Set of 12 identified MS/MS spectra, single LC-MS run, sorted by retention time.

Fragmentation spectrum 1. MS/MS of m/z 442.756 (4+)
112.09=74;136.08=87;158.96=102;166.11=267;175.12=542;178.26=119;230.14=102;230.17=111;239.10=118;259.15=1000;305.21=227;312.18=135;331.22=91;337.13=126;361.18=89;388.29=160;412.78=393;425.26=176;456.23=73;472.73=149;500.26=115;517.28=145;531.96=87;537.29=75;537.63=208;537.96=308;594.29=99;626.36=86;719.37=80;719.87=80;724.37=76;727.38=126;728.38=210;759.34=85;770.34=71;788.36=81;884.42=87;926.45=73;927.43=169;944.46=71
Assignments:
m/z 175.12: y1
m/z 331.22: y2
m/z 166.11: y2^2+
m/z 517.28: y4
m/z 259.15: y4^2+
m/z 944.46: y9
m/z 472.73: y9^2+
m/z 412.78: b2^2+
m/z 626.36: b7^2+
m/z 500.26: y4-NH3
m/z 759.34: y7-NH3
m/z 926.45: y9-H2O
m/z 927.43: y9-NH3
m/z 112.09: immonium R-NH3
m/z 305.21: tag ion
Top hit: [+304.2071]-SK[+304.2071]PAGSDGERR, probability 90%
Theoretical neutral mass: 1766.9884 Da
Taxon: Mus musculus
Neutral mass: 1766.995 Da

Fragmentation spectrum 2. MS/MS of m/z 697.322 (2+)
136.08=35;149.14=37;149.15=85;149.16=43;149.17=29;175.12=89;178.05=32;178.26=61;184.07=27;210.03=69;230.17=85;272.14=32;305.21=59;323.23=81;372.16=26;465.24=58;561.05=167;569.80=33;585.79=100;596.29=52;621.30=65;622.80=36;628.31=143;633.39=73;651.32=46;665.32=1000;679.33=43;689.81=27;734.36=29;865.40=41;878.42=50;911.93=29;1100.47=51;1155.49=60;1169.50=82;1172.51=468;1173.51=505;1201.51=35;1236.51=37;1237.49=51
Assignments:
m/z 175.12: y1
m/z 651.32: y5
m/z 465.24: b1
m/z 596.29: b2
m/z 272.14: y2-NH3
m/z 734.36: y6-CH4SO
m/z 865.40: y7-CH4SO
m/z 878.42: b5-CH4SO
m/z 1201.51: b7-H2O
m/z 665.32: prec-CH4SO^2+
m/z 136.08: immonium Y
m/z 305.21: tag ion
Top hit: [+304.2071]-C[+57.0215]MM[+15.9949]AQYNR, probability 90%
Theoretical neutral mass: 1392.6273 Da
Taxon: Mus musculus
Neutral mass: 1392.629 Da

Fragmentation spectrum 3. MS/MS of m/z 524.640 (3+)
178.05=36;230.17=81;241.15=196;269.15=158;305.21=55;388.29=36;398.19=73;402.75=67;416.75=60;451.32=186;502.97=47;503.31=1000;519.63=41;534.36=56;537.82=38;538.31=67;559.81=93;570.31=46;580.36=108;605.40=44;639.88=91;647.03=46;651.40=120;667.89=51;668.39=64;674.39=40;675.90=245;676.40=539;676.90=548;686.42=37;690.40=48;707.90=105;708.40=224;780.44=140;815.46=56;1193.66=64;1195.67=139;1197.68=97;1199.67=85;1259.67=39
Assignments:
m/z 451.32: y1
m/z 416.75: b4^2+
m/z 534.36: y2-CH4SO
m/z 605.40: y3-CH4SO
m/z 686.42: b3-NH3
m/z 815.46: b4-NH3
m/z 503.31: prec-CH4SO^3+
m/z 305.21: tag ion
Top hit: [+304.2071]-LREEAAM[+15.9949]K[+304.2071], probability 90%
Theoretical neutral mass: 1570.8998 Da
Taxon: Mus musculus
Neutral mass: 1570.898 Da

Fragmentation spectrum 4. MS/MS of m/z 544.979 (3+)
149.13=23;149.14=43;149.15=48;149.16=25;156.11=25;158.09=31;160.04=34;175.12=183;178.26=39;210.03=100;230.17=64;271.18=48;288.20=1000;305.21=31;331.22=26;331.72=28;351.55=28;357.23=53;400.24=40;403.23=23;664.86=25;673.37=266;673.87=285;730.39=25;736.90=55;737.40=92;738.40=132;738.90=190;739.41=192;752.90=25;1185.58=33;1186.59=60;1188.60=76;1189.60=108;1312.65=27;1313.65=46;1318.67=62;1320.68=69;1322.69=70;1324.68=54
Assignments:
m/z 175.12: y1
m/z 288.20: y2
m/z 403.23: y3
m/z 673.37: b6^2+
m/z 158.09: y1-NH3
m/z 271.18: y2-NH3
m/z 664.86: b6-NH3^2+
m/z 305.21: tag ion
m/z 673.87: b6^2+ 13C
Top hit: [+304.2071]-SK[+304.2071]YNEDIR, probability 90%
Theoretical neutral mass: 1631.9128 Da
Taxon: Mus musculus
Neutral mass: 1631.915 Da

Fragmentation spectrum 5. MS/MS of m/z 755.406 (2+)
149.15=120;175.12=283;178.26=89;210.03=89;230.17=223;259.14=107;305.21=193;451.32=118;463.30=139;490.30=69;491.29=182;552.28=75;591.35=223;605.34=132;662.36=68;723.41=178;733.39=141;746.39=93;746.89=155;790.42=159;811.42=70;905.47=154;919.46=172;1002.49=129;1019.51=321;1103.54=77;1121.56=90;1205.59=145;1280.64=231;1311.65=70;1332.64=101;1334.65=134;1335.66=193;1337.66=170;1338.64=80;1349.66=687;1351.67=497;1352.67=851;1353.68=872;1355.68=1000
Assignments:
m/z 175.12: y1
m/z 490.30: y4
m/z 591.35: y5
m/z 905.47: y8
m/z 1019.51: y9
m/z 491.29: b1
m/z 605.34: b2
m/z 662.36: b3
m/z 790.42: b4
m/z 919.46: b5
m/z 1121.56: b7
m/z 259.14: y2-NH3
m/z 1103.54: b7-H2O
m/z 463.30: a1
m/z 746.39: prec-H2O^2+
m/z 746.89: prec-NH3^2+
m/z 305.21: tag ion
Top hit: [+304.2071]-WNGQETTLTR, probability 99%
Theoretical neutral mass: 1508.7908 Da
Taxon: Mus musculus
Neutral mass: 1508.797 Da

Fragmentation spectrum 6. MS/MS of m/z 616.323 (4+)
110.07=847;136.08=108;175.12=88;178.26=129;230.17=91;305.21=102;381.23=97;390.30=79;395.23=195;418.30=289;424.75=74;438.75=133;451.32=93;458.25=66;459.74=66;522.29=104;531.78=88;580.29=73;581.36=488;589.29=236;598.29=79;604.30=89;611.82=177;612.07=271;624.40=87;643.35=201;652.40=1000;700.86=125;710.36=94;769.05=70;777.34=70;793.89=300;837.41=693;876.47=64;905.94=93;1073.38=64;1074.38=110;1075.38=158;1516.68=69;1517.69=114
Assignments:
m/z 175.12: y1
m/z 522.29: y5^2+
m/z 643.35: y7^2+
m/z 700.86: y8^2+
m/z 793.89: y10^2+
m/z 837.41: y11^2+
m/z 905.94: y12^2+
m/z 604.30: y12^3+
m/z 418.30: b1
m/z 581.36: b2
m/z 652.40: b3
m/z 395.23: b4^2+
m/z 438.75: b5^2+
m/z 531.78: b7^2+
m/z 589.29: b8^2+
m/z 710.36: b10^2+
m/z 458.25: b6-H2O^2+
m/z 580.29: b8-H2O^2+
m/z 390.30: a1
m/z 624.40: a3
m/z 611.82: prec-H2O^4+
m/z 612.07: prec-NH3^4+
m/z 110.07: immonium H
m/z 136.08: immonium Y
m/z 305.21: tag ion
Top hit: [+304.2071]-IYAHSGEDIEFEC[+57.0215]K[+304.2071]R, probability 99%
Theoretical neutral mass: 2461.2557 Da
Taxon: Mus musculus
Neutral mass: 2461.263 Da

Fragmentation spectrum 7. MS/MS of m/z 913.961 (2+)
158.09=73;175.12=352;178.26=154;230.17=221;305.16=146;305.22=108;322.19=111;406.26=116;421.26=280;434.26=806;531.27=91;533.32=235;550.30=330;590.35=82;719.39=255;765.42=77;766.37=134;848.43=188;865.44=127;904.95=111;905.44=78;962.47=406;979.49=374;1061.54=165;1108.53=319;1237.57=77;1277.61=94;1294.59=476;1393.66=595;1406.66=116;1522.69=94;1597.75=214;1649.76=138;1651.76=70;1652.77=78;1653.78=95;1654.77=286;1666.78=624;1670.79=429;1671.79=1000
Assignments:
m/z 175.12: y1
m/z 322.19: y2
m/z 421.26: y3
m/z 550.30: y4
m/z 766.37: y6
m/z 865.44: y7
m/z 979.49: y8
m/z 1108.53: y9
m/z 1237.57: y10
m/z 1294.59: y11
m/z 1393.66: y12
m/z 434.26: b1
m/z 533.32: b2
m/z 590.35: b3
m/z 719.39: b4
m/z 848.43: b5
m/z 962.47: b6
m/z 1061.54: b7
m/z 1277.61: b9
m/z 1406.66: b10
m/z 158.09: y1-NH3
m/z 305.16: y2-NH3
m/z 406.26: a1
m/z 904.95: prec-H2O^2+
m/z 905.44: prec-NH3^2+
m/z 305.22: tag ion
Top hit: [+304.2071]-EVGEENVSEEVFR, probability 99%
Theoretical neutral mass: 1825.9019 Da
Taxon: Mus musculus
Neutral mass: 1825.907 Da

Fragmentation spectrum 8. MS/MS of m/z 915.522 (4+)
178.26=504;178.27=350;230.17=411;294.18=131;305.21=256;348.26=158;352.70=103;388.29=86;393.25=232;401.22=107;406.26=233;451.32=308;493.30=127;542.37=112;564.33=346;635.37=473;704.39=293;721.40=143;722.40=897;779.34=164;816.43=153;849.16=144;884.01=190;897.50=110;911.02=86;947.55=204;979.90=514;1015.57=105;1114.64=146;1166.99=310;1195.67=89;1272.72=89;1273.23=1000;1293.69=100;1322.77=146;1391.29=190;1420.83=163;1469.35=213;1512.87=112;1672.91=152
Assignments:
m/z 451.32: y1
m/z 542.37: y4^2+
m/z 1273.23: y17^2+
m/z 849.16: y17^3+
m/z 1322.77: y18^2+
m/z 1420.83: y20^2+
m/z 947.55: y20^3+
m/z 1469.35: y21^2+
m/z 979.90: y21^3+
m/z 1512.87: y22^2+
m/z 406.26: b1
m/z 493.30: b2
m/z 564.33: b3
m/z 635.37: b4
m/z 722.40: b5
m/z 1015.57: b8
m/z 1114.64: b9
m/z 704.39: b5-H2O
m/z 911.02: prec-H2O^4+
m/z 294.18: internal PPV
m/z 393.25: internal PPVV
m/z 305.21: tag ion
Top hit: [+304.2071]-TSAASPPVVPSAEQPRPIVEEELSK[+304.2071]K[+304.2071], probability 90%
Theoretical neutral mass: 3658.0763 Da
Taxon: Mus musculus
Neutral mass: 3658.059 Da

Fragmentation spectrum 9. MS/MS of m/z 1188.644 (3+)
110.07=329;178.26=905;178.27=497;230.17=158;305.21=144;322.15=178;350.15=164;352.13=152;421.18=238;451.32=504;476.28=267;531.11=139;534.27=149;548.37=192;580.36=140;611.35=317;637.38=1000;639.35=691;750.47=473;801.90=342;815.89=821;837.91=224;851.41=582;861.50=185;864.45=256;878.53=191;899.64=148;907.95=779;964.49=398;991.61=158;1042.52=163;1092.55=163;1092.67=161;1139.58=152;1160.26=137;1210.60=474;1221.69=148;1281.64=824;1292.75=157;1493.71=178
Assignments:
m/z 451.32: y1
m/z 580.36: y2
m/z 637.38: y3
m/z 750.47: y4
m/z 878.53: y5
m/z 991.61: y6
m/z 1092.67: y7
m/z 1221.69: y8
m/z 611.35: y8^2+
m/z 1292.75: y9
m/z 476.28: b2
m/z 639.35: b3
m/z 864.45: b5
m/z 1139.58: b8
m/z 1210.60: b9
m/z 1281.64: b10
m/z 1493.71: b12
m/z 815.89: b13^2+
m/z 851.41: b14^2+
m/z 907.95: b15^2+
m/z 964.49: b16^2+
m/z 861.50: y5-NH3
m/z 1042.52: b18-H2O^2+
m/z 1092.55: b19-NH3^2+
m/z 350.15: internal PDH
m/z 421.18: internal APDH
m/z 534.27: internal PDHAL
m/z 110.07: immonium H
m/z 305.21: tag ion
Top hit: [+304.2071]-GNYPQSSTAAPDHALLSSVAAETLQLGEK[+304.2071], probability 90%
Theoretical neutral mass: 3562.8764 Da
Taxon: Mus musculus
Neutral mass: 3562.910 Da

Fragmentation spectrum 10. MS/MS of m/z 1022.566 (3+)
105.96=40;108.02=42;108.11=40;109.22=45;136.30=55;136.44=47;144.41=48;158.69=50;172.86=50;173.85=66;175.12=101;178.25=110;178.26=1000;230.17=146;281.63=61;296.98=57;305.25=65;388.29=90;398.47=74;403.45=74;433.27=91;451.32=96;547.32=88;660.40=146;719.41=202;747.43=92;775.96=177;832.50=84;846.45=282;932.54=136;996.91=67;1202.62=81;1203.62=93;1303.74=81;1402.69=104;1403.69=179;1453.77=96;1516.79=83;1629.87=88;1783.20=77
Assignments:
m/z 175.12: y1
m/z 846.45: y7
m/z 1202.62: y10
m/z 1402.69: y12
m/z 433.27: b1
m/z 547.32: b2
m/z 660.40: b3
m/z 747.43: b4
m/z 719.41: b7^2+
m/z 775.96: b8^2+
m/z 832.50: b9^2+
m/z 932.54: b11^2+
m/z 1203.62: y10 13C
Top hit: [+304.2071]-QNLSK[+304.2071]EELIAELQDC[+57.0215]EGLIVR, probability 99%
Theoretical neutral mass: 3064.6724 Da
Taxon: Mus musculus
Neutral mass: 3064.676 Da

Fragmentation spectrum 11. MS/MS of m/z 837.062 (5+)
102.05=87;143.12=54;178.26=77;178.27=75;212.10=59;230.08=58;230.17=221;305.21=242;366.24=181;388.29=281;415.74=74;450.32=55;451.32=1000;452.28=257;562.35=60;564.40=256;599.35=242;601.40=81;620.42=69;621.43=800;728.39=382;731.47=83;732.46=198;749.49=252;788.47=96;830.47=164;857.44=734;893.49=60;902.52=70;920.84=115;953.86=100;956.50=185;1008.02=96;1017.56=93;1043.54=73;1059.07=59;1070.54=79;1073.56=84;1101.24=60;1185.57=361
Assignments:
m/z 451.32: y1
m/z 564.40: y2
m/z 621.43: y3
m/z 749.49: y4
m/z 452.28: b1
m/z 599.35: b2
m/z 728.39: b3
m/z 857.44: b4
m/z 956.50: b5
m/z 1070.54: b6
m/z 1185.57: b7
m/z 893.49: b10^2+
m/z 1008.02: b12^2+
m/z 1043.54: b13^2+
m/z 920.84: b16^3+
m/z 953.86: b17^3+
m/z 1073.56: b20^3+
m/z 731.47: y4-H2O
m/z 732.46: y4-NH3
m/z 230.08: internal ND
m/z 562.35: internal EK[+304.2071]
m/z 601.40: internal PAK[+304.2071]
m/z 830.47: internal PAK[+304.2071]ND
m/z 102.05: immonium E
m/z 305.21: tag ion
Top hit: [+304.2071]-FFEEVNDPAK[+304.2071]NDALEK[+304.2071]VEDDTLQGLK[+304.2071], probability 99%
Theoretical neutral mass: 4180.2686 Da
Taxon: Mus musculus
Neutral mass: 4180.274 Da

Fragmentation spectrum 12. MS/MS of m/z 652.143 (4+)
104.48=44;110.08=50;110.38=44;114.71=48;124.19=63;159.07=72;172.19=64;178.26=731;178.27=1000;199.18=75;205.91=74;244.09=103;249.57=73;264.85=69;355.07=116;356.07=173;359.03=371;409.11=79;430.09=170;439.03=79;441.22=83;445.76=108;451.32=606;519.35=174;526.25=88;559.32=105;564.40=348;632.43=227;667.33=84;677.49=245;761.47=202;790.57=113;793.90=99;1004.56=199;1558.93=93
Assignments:
m/z 451.32: y1
m/z 564.40: y2
m/z 677.49: y3
m/z 790.57: y4
m/z 519.35: b2
m/z 632.43: b3
m/z 761.47: b4
m/z 1004.56: b6
Top hit: [+304.2071]-TILEENIQDQDVLLLIK[+304.2071], probability 99%
Theoretical neutral mass: 2604.5235 Da
Taxon: Mus musculus
Neutral mass: 2604.543 Da

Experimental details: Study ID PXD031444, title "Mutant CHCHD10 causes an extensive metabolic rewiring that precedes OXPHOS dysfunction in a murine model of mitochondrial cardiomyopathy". Sample organism: Mus musculus. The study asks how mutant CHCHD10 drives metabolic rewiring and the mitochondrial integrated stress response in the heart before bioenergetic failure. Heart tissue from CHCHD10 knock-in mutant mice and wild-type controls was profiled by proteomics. Conditions of this sample: material: heart. Digest: trypsin. Data were collected with HCD fragmentation on Orbitrap Fusion Lumos.